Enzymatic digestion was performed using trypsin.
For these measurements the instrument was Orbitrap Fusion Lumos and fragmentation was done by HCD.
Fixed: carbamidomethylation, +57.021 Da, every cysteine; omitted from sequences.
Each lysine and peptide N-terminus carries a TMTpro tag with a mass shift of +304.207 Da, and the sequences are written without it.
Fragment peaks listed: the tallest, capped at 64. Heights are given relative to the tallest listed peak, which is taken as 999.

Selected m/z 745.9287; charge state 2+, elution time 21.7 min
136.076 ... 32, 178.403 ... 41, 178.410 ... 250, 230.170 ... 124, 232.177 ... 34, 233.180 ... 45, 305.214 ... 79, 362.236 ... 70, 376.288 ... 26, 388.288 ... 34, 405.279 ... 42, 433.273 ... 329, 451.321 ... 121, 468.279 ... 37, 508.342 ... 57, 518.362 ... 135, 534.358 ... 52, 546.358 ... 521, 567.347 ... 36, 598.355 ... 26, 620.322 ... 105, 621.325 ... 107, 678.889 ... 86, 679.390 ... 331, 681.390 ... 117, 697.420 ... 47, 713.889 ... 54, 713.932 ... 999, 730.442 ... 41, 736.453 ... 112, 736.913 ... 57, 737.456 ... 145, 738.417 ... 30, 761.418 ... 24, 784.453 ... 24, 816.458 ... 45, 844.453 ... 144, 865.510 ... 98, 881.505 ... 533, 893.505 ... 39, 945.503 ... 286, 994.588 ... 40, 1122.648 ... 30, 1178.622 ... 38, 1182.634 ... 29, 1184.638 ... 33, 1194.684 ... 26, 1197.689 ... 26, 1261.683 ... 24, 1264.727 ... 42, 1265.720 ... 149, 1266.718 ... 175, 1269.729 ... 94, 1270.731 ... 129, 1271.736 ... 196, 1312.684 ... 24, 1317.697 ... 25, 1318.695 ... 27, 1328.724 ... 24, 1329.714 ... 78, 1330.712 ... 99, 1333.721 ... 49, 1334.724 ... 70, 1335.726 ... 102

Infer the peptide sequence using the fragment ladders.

Precursor m/z = 745.9287, charge = 2+, neutral mass = 1489.843 Da.

Here is the y series, read from the C-terminus and starting from water plus a proton (19.018):
y1 451.321: +432.303 = K(+304.21)
y2 598.355: +147.034 = M(+15.99)
y3 761.418: +163.063 = Y
y5 945.503: +184.085 = a gap that may be P + S (this step gives no order)
Last y -> MH+ (whole peptide): 545.35 = a gap that may be L/I + Q, after taking off the terminal +304.21 (this step gives no order)

b series | from N-terminus | start H+ (1.007):
b1 362.236: +361.229 = G with the terminal +304.21
b2 433.273: +71.037 = A
b3 546.358: +113.085 = L/I
b5 730.442: +184.084 = a gap that may be P + S (this step gives no order)
b6 893.505: +163.063 = Y
Final b -> MH+ less water: 579.33 = a gap that may be K(+304.21) + M(+15.99) (this step gives no order)

Reading, N- to C-terminus: GAL<184.084>YM[Oxidation]K (unresolved stretches are given as masses). Each L may be isoleucine.

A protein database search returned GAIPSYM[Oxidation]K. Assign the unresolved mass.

- PS: calculated 184.085, observed 184.084
Its calculated mass is 1489.846 Da, and the precursor gives 1489.843.

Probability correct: 99%
Peak annotations: 136.076 Imm-Y, 305.214 whole tag, 362.236 b1, 405.279 a2, 433.273 b2, 451.321 y1, 518.362 a3, 534.358 y2-CH4SO, 546.358 b3, 598.355 y2, 697.420 y3-CH4SO, 713.932 prec-CH4SO 2+, 730.442 b5, 761.418 y3, 784.453 y4-CH4SO, 865.510 a6, 881.505 y5-CH4SO, 893.505 b6, 945.503 y5, 994.588 y6-CH4SO